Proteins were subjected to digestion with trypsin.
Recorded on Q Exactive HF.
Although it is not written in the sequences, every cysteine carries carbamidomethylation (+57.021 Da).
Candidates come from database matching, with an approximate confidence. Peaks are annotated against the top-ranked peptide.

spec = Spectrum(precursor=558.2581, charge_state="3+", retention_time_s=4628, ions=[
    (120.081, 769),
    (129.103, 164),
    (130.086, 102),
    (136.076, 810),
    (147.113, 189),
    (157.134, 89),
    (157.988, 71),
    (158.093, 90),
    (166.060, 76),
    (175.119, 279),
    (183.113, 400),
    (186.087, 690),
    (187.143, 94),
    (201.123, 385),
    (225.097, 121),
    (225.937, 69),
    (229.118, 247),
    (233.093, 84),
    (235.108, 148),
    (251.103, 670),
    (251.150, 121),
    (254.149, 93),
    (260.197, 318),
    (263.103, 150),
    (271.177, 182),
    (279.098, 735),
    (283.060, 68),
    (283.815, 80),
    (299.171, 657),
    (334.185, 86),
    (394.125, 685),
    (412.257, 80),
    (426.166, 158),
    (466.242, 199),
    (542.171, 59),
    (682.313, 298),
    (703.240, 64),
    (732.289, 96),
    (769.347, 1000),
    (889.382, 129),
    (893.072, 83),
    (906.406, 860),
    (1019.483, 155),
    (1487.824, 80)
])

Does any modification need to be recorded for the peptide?
No modification to report.

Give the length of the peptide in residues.
13 residues in total.

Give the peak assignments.
imm. F 120.08, imm. Y 136.08, y1-NH3 158.09, y1 175.12, a2 201.12, internal HS 225.10, b2 229.12, internal DF-CO 235.11, internal DY-CO 251.10, internal IH 251.15, internal DF 263.10, internal DY 279.10, internal DYD 394.13, internal YDF 426.17, y3 466.24, y5 682.31, y6 769.35, y7-NH3 889.38, y7 906.41, y8 1019.48

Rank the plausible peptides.
LDYDFIHSSEYQR
Conf.: 99%

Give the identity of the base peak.
m/z 769.347 is identified as y6, representing the last 6 residues (SSEYQR), charge 1+.

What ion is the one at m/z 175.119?
The peak at m/z 175.119 is the ion y1, which here means the last residue (R), charge 1+.

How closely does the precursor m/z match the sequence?
A theoretical m/z of 558.2582 puts the error at -0.3 ppm.

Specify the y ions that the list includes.
y1, y3, y5, y6, y7 and y8.